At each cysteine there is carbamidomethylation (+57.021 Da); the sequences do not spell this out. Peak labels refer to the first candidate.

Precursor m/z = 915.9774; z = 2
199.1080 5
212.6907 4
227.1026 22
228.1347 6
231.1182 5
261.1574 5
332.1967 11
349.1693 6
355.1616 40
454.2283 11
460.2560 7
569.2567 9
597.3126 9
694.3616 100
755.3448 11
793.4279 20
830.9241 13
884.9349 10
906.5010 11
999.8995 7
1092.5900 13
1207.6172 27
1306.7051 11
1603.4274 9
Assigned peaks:
  261.1574 y(2)
  332.1967 y(3)
  460.2560 y(4)
  597.3126 y(5)
  694.3616 y(6)
  793.4279 y(7)
  906.5010 y(8)
  1092.5900 y(9)
  1207.6172 y(10)
  1306.7051 y(11)
  830.9241 y(14)^2
  199.1080 int. PE-28
  227.1026 int. PE
  228.1347 int. QV
  355.1616 int. PEQ
  454.2283 int. PEQV
  569.2567 int. PEQVD
Ranked matches: {"VAPEQVDWIVPHQANK": "very high"}
Modifications: none
Bond coverage: 11 of 15
Species: Bdellovibrio bacteriovorus
Measured neutral mass: 1829.940 Da
Residues whose order the peaks leave open: V1-A2, P3-Q5, N15-K16

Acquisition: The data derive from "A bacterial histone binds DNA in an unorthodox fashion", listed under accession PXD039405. Enzymatic digestion was performed using trypsin. Ions fragmented via HCD.